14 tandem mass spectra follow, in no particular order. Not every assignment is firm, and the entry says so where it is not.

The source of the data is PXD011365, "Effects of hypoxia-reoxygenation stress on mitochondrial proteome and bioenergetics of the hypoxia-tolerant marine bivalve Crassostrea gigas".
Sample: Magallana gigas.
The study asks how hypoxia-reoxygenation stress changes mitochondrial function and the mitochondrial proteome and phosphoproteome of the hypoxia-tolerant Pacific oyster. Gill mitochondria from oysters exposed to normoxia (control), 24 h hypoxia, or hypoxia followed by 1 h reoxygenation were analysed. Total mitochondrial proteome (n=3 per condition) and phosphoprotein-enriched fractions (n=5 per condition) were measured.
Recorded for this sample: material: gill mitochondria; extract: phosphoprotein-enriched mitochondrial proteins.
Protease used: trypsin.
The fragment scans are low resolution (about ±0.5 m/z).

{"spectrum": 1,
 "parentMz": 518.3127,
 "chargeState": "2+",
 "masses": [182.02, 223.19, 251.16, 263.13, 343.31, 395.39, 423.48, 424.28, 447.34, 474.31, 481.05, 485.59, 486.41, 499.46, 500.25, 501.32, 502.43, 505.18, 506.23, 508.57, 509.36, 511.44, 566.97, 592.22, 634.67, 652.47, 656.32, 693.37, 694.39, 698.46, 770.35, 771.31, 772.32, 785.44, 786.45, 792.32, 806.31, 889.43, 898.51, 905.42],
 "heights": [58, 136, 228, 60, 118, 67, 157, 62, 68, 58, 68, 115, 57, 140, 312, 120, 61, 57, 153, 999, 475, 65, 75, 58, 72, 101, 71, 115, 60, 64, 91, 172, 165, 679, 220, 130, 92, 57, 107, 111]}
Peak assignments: y(3) +PVK (343.31), y(6) +LLE (698.46), y(7) +S (785.44), y(8) +I (898.51), b(2) +HI (251.16), b(6) (693.37), b(8) +PV (889.43), a(2) (223.19), b(6) isotope (694.39), y(7) isotope (786.45)
Top candidate: HISLLEPVK
Est. probability: 90%
Not ruled out: none

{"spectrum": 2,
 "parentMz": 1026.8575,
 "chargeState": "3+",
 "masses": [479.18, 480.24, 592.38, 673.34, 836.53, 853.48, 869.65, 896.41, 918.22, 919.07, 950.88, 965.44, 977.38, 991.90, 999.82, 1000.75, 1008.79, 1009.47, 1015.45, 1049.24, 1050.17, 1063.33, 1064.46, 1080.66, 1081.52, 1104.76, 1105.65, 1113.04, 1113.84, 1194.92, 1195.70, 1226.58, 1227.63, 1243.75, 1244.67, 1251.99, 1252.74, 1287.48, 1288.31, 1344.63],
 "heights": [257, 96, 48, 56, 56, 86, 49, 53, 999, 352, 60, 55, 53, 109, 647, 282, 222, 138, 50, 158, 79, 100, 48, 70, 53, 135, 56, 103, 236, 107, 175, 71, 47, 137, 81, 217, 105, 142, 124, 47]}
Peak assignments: nothing assigned
Top candidate: no confident match

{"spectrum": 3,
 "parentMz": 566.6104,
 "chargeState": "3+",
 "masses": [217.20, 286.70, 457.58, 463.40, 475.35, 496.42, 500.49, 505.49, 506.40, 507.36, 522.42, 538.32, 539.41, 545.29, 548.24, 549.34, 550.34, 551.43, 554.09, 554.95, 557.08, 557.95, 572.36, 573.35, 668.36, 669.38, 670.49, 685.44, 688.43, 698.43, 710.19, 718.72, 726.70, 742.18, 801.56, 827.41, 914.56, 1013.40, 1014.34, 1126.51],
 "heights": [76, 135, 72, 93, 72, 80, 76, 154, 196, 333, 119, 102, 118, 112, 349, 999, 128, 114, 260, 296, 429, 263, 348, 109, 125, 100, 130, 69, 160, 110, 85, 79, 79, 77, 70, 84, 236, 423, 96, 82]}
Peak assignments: nothing assigned
Top candidate: no peptide assigned

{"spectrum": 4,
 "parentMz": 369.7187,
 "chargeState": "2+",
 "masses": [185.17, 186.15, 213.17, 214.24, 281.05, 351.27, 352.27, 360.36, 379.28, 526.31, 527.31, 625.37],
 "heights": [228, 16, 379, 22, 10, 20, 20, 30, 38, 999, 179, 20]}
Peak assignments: nothing assigned
Top candidate: no reliable match

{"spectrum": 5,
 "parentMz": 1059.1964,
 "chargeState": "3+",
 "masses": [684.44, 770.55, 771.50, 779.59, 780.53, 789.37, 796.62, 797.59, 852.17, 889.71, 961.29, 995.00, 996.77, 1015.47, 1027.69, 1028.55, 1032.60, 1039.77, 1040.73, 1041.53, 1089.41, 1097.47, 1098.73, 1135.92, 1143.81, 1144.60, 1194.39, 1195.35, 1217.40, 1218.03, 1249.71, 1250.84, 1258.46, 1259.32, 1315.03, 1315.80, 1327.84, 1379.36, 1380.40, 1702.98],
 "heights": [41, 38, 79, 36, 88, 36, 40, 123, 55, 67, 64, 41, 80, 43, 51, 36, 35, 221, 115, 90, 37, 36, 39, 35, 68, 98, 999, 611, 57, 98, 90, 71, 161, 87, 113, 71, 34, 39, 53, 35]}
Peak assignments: nothing assigned
Top candidate: unknown

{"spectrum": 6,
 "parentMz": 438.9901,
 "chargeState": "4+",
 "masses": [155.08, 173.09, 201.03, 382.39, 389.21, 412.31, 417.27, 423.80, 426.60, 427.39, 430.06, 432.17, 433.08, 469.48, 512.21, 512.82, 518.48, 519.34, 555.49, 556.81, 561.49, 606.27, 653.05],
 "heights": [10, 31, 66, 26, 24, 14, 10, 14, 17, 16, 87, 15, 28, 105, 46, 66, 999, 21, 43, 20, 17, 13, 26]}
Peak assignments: y(11)^2 (653.05), y(12)^3 +T (469.48), y(13)^3 +F (518.48), b(2) +AE (201.03), a(2) (173.09), y(11)-NH3^3 or y(11)-H2O^3 (430.06)
Top candidate: AEFTANQEHLPVLKR
Est. probability: 75%
Not ruled out: none

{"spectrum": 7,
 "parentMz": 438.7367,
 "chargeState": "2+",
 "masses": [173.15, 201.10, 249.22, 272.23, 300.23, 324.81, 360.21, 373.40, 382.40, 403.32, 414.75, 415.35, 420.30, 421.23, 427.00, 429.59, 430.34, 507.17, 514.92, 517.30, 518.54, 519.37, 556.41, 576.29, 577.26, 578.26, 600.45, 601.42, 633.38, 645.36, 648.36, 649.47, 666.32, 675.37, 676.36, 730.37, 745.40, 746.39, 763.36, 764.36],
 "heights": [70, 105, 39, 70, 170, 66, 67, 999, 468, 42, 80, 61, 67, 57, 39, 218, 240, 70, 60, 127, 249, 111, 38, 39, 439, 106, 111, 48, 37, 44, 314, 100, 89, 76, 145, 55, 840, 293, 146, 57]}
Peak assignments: y(5) (517.30), y(6) +M (648.36), y(6)^2 (324.81), y(7) +P (745.40), b(3) +MPM (360.21), b(7) (730.37), a(2) (201.10), y(3) or y(7)^2 (373.40), prec-H2O^2 (429.59), y(6) isotope (649.47), y(7) isotope (746.39)
Top candidate: MPMGSIIK
Est. probability: 65%
Not ruled out: none

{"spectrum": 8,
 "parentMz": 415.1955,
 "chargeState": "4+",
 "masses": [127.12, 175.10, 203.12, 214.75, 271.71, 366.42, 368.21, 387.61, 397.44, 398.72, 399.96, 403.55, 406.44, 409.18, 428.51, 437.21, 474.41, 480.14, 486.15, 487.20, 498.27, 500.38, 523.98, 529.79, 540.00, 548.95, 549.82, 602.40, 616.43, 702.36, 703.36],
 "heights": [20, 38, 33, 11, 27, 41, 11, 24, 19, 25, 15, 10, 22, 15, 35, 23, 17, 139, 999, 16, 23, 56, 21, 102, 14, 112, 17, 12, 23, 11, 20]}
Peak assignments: y(4) (498.27), y(10)^3 (398.72), y(12)^3 +FD (486.15), y(13)^3 +M (529.79), b(2) +AM (203.12), b(11)^2 (616.43), y(4)-H2O or y(12)-H2O^3 (480.14)
Top candidate: AMFDHTVNMIADHR
Est. probability: 90%
Not ruled out: none

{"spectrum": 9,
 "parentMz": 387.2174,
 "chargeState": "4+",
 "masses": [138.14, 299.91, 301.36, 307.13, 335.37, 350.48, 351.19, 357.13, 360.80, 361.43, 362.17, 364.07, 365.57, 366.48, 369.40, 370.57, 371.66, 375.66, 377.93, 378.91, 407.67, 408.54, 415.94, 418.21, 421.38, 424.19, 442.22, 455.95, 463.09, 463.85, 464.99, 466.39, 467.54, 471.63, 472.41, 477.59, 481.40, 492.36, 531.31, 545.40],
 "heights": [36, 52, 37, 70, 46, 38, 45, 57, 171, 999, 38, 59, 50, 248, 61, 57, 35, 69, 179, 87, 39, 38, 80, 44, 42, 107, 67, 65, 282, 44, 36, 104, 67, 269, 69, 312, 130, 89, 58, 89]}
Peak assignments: nothing assigned
Top candidate: no peptide assigned

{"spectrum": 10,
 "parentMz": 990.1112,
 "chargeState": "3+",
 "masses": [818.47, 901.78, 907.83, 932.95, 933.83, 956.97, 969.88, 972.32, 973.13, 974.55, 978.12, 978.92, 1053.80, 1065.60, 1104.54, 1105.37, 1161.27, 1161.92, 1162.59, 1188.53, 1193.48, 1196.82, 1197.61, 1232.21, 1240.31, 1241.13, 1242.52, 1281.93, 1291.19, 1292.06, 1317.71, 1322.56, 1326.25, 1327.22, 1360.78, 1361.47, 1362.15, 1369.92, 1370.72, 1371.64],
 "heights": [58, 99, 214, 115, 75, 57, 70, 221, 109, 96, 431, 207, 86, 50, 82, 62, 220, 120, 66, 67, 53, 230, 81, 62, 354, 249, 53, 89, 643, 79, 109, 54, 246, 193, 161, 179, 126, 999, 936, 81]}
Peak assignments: nothing assigned
Top candidate: no reliable match

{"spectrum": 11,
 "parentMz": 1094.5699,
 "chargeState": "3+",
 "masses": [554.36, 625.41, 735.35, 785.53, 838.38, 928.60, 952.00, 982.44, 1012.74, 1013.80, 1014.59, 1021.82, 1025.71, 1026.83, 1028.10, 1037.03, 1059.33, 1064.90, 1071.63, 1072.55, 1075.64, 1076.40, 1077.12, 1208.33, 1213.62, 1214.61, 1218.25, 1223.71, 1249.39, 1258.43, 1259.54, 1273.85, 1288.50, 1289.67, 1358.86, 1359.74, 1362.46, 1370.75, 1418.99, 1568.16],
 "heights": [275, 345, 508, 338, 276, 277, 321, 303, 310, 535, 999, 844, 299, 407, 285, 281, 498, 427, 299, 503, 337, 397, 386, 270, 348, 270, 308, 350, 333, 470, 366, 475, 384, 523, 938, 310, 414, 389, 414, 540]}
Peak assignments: nothing assigned
Top candidate: no confident match

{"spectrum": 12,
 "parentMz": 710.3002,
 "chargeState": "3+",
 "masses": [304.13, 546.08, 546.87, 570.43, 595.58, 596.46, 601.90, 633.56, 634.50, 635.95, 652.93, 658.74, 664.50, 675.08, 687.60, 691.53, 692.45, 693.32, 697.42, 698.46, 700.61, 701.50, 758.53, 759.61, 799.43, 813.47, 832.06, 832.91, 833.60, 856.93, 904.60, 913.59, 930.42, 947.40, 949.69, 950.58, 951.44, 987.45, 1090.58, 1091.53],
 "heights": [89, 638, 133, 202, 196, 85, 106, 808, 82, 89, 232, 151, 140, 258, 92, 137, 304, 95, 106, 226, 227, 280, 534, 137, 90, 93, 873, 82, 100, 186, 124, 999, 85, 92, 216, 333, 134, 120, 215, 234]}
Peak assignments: nothing assigned
Top candidate: no confident match

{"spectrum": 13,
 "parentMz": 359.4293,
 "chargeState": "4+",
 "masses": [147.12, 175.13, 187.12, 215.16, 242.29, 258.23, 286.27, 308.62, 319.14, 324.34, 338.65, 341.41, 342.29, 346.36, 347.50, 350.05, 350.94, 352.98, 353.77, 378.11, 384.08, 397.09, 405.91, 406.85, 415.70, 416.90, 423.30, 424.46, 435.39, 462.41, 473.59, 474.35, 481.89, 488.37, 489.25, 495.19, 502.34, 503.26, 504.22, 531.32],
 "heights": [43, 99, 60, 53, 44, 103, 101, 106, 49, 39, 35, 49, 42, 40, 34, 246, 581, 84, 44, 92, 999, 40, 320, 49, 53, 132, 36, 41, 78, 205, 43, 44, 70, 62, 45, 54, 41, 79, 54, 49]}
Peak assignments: nothing assigned
Top candidate: no peptide assigned

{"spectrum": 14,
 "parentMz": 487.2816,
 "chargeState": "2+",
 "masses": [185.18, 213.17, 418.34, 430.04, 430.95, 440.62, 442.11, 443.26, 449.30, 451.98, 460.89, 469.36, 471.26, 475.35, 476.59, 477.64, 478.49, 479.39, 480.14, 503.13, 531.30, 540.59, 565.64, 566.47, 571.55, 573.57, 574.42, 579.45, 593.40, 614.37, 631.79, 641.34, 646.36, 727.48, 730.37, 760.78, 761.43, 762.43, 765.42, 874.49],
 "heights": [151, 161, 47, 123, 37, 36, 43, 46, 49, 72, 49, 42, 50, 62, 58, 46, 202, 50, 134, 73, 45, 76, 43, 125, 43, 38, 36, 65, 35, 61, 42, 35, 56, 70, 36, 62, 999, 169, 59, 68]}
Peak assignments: y(4) (418.34), y(5) +L (531.30), y(6) +D (646.36), y(7) +D (761.43), y(8) +L (874.49), b(2) +VL (213.17), b(4) +DD (443.26), a(2) (185.18), prec-H2O^2 (478.49), y(7) isotope (762.43)
Top candidate: VLDDLSIAK
Est. probability: 90%
Not ruled out: none